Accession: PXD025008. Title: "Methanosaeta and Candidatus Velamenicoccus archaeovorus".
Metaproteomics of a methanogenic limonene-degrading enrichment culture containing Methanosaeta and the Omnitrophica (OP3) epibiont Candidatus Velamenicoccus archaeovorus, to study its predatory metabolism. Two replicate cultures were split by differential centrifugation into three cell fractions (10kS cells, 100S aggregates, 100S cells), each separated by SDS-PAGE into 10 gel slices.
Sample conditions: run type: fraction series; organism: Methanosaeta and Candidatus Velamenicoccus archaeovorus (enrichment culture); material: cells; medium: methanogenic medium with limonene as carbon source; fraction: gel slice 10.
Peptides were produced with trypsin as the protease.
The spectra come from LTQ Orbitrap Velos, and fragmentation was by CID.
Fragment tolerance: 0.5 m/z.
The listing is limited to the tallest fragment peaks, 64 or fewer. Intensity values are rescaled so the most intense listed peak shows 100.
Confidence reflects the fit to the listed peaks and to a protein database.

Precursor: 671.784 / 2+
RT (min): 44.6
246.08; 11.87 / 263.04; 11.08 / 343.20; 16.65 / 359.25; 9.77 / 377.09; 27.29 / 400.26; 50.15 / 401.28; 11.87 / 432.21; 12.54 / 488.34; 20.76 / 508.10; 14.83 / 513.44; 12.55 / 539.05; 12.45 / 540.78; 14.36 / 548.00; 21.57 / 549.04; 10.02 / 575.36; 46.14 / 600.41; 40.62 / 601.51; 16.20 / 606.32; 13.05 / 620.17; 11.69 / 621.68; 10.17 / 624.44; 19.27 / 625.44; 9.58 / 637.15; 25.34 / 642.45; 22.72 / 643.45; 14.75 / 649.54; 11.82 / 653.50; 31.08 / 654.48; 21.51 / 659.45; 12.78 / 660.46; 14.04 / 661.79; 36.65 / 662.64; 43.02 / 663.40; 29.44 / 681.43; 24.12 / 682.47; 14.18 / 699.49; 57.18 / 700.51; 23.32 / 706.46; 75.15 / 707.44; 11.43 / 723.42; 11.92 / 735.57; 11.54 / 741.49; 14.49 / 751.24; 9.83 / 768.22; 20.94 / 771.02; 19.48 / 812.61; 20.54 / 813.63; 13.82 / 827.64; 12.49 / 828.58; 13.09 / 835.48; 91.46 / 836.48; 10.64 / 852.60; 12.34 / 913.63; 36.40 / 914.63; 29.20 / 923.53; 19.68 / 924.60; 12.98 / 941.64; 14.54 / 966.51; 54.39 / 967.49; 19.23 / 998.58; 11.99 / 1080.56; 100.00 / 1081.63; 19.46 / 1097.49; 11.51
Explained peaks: 359.25 y3 | 488.34 y4 | 575.36 y5 | 706.46 y6 | 835.48 y7 | 966.51 y8 | 1080.56 y9 | 540.78 y9^2+ | 606.32 y10^2+ | 263.04 b2 | 377.09 b3 | 508.10 b4 | 768.22 b6 | 1097.49 b9 | 751.24 b6-NH3 | 246.08 y2 or b2-NH3 | 662.64 precursor-H2O^2+ | 707.44 y6 isotope | 836.48 y7 isotope | 967.49 y8 isotope | 1081.63 y9 isotope
Top candidate: MMNMEMSEIAR
Est. probability: 99%
PTMs: none; Calculated monoisotopic mass: 1341.5549 Da; Explained intensity: 43%; Bonds covered: 9 of 10; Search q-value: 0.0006; Precursor neutral mass: 1341.553 Da; Order not fixed by the main ion series: A10-R11